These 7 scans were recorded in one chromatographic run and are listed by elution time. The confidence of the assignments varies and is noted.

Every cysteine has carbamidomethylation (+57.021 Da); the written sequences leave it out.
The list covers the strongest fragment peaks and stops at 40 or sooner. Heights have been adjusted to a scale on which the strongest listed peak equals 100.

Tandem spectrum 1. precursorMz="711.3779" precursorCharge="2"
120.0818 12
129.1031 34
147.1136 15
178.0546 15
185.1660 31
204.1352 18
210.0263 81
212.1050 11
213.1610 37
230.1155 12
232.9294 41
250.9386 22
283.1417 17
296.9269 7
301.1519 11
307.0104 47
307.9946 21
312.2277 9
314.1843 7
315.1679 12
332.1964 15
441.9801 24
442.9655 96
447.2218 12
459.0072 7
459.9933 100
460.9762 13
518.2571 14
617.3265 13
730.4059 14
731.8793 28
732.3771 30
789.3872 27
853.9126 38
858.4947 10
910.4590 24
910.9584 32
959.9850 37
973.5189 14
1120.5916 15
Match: AGTAFDKIVADQGK as its M+1 isotope - near certain
Modified residues: none
Cleavages seen: 11 of 13
Peak assignments:
| m/z | ion |
|---|---|
| 120.0818 | imm. F |
| 129.1031 | y1-H2O |
| 147.1136 | y1 |
| 204.1352 | y2 |
| 212.1050 | b3-H2O |
| 230.1155 | b3 |
| 283.1417 | b4-H2O |
| 301.1519 | b4 |
| 314.1843 | y3-H2O |
| 315.1679 | y3-NH3 |
| 332.1964 | y3 |
| 447.2218 | y4 |
| 518.2571 | y5 |
| 617.3265 | y6 |
| 730.4059 | y7 |
| 858.4947 | y8 |
| 973.5189 | y9 |
| 1120.5916 | y10 |

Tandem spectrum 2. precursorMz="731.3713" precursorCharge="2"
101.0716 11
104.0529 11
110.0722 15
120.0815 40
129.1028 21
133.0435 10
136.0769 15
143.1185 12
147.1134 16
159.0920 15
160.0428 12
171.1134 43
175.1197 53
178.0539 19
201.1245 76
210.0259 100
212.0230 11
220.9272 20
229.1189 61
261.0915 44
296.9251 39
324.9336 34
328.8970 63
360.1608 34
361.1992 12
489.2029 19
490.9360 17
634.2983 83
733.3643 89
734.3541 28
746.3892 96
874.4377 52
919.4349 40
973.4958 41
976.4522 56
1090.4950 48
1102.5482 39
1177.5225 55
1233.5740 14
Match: IGLSNGWVGSEWR as its M+1 isotope - near certain
Modified residues: none
Cleavages seen: 9 of 12
Peak assignments:
| m/z | ion |
|---|---|
| 143.1185 | a2 |
| 159.0920 | imm. W |
| 171.1134 | b2 |
| 175.1197 | y1 |
| 361.1992 | y2 |
| 634.2983 | y5 |
| 733.3643 | y6 |
| 919.4349 | y7 |
| 976.4522 | y8 |
| 1090.4950 | y9 |
| 1177.5225 | y10 |

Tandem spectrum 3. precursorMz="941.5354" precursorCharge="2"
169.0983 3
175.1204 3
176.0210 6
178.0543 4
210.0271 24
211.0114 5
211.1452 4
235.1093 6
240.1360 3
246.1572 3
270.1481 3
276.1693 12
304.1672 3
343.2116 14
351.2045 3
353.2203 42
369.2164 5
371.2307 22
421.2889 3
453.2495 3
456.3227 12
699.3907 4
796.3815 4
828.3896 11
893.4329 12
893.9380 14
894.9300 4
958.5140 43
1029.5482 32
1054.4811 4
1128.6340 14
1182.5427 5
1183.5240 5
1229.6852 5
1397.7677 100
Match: LGISLPATVAPAANYVPAR as its M+1 isotope - near certain
Modified residues: none
Cleavages seen: 9 of 18
Peak assignments:
| m/z | ion |
|---|---|
| 169.0983 | int PA |
| 175.1204 | y1 |
| 211.1452 | int LP |
| 240.1360 | int APA |
| 246.1572 | y2 |
| 270.1481 | int PAT |
| 343.2116 | y3 |
| 353.2203 | b4-H2O |
| 369.2164 | int SLPA |
| 371.2307 | b4 |
| 699.3907 | y14 2+ |
| 958.5140 | y9 |
| 1029.5482 | y10 |
| 1128.6340 | y11 |
| 1229.6852 | y12 |
| 1397.7677 | y14 |

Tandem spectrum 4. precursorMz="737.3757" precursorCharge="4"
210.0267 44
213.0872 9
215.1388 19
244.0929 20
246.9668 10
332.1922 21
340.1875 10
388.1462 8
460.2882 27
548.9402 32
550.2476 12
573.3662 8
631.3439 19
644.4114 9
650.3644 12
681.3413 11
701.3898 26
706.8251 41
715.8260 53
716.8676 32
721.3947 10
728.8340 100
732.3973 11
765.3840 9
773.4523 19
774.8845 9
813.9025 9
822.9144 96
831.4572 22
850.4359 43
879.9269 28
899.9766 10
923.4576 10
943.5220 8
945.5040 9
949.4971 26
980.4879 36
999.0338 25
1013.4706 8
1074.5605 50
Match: KYPEITVNELNPDAGSSDEIEAIKANK as its M+1 isotope - near certain
Modified residues: none
Cleavages seen: 14 of 26
Peak assignments:
| m/z | ion |
|---|---|
| 213.0872 | int PD |
| 215.1388 | int IT |
| 244.0929 | int NE |
| 332.1922 | y3 |
| 340.1875 | int PEI |
| 460.2882 | y4 |
| 548.9402 | y16 3+ |
| 573.3662 | y5 |
| 631.3439 | b5 |
| 644.4114 | y6 |
| 681.3413 | y13 2+ |
| 716.8676 | y14 2+ |
| 732.3973 | b6 |
| 765.3840 | y15-H2O 2+ |
| 773.4523 | y7 |
| 813.9025 | y16-H2O 2+ |
| 822.9144 | y16 2+ |
| 831.4572 | b7 |
| 879.9269 | y17 2+ |
| 945.5040 | b8 |
| 1074.5605 | b9 |

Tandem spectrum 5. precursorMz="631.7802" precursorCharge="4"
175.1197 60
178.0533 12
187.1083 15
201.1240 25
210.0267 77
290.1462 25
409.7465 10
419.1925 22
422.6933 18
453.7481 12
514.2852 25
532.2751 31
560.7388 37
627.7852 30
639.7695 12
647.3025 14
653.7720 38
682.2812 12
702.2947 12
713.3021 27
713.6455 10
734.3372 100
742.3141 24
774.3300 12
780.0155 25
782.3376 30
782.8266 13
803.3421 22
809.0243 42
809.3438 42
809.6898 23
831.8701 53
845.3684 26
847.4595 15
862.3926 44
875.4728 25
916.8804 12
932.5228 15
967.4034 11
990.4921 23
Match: VSLSGFTGAFDGEPMKQSDLEDR with a calcium ion in place of two protons (+37.947 Da); the site is not settled - very likely
Peak assignments:
| m/z | ion |
|---|---|
| 175.1197 | y1 |
| 187.1083 | b2 |
| 201.1240 | int SL |
| 290.1462 | y2 |
| 419.1925 | y3 |
| 422.6933 | y7-H2O 2+ |
| 532.2751 | y4 |
| 647.3025 | y5 |
| 713.3021 | y19 3+ |
| 734.3372 | y6 |
| 742.3141 | y20 3+ |
| 780.0155 | y21 3+ |
| 809.0243 | y22 3+ |
| 831.8701 | b16 2+ |
| 845.3684 | y7-NH3 |
| 862.3926 | y7 |
| 916.8804 | y16 2+ |
| 967.4034 | y17 2+ |
| 990.4921 | y8 |

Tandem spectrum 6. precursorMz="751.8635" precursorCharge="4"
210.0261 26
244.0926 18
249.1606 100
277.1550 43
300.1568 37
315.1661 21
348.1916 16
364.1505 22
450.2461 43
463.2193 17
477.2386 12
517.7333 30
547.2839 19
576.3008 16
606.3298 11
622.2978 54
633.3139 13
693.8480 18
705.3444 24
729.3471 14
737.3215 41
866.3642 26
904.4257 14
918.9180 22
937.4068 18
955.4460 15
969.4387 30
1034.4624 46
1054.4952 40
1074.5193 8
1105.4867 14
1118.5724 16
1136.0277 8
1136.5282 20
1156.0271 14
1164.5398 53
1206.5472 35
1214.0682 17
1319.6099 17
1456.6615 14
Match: IYAEVVGYGLTGDAHHITAPAEDGDGAFR as its M+2 isotope - near certain
Modified residues: none
Cleavages seen: 19 of 28
Peak assignments:
| m/z | ion |
|---|---|
| 244.0926 | int GDA |
| 249.1606 | a2 |
| 277.1550 | b2 |
| 300.1568 | int AEV |
| 348.1916 | b3 |
| 364.1505 | int YAE |
| 450.2461 | y4 |
| 463.2193 | int YAEV |
| 477.2386 | b4 |
| 517.7333 | y10 2+ |
| 576.3008 | b5 |
| 622.2978 | y6 |
| 633.3139 | b18 3+ |
| 737.3215 | y7 |
| 866.3642 | y8 |
| 918.9180 | y18 2+ |
| 937.4068 | y9 |
| 969.4387 | y19 2+ |
| 1034.4624 | y10 |
| 1054.4952 | y21 2+ |
| 1105.4867 | y11 |
| 1136.0277 | y22 2+ |
| 1136.5282 | y22 2+ 13C |
| 1156.0271 | y23-NH3 2+ |
| 1164.5398 | y23 2+ |
| 1206.5472 | y12 |
| 1214.0682 | y24 2+ |
| 1319.6099 | y13 |
| 1456.6615 | y14 |

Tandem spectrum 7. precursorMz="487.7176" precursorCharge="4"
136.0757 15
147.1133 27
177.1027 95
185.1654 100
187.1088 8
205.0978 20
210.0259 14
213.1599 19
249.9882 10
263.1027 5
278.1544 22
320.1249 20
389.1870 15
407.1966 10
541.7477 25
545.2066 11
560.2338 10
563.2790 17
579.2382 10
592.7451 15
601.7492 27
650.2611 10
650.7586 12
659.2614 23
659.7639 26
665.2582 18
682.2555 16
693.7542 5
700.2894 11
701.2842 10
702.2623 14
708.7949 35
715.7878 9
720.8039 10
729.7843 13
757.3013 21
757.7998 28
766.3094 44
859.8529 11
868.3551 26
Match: none found

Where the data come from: Proteolysis was carried out with trypsin. Instrument: Q Exactive.